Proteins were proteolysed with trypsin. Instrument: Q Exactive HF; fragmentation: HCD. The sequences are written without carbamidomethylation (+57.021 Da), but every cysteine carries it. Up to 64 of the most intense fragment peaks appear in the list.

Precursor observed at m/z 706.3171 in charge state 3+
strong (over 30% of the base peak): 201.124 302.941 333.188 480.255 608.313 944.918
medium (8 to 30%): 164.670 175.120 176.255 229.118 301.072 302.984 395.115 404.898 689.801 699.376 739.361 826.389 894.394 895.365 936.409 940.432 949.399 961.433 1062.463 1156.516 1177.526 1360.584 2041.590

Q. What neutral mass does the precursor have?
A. 2115.929 Da, found by subtracting 1.00728 from the m/z and multiplying the difference by 3.

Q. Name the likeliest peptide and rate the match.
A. DLTLRDSCTDNSMQFGTR (very strong)

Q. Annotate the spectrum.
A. {"y1": 175.120, "y3": 333.188, "y4": 480.255, "y5": 608.313, "y6": 739.361, "y7": 826.389, "y8": 940.432, "y10": 1156.516, "y15^2+": 894.394, "y16^2+": 944.918, "b2": 229.118, "b8": 961.433, "b10": 1177.526, "b12^2+": 689.801, "y16-NH3^2+": 936.409, "b12-H2O": 1360.584, "a2": 201.124}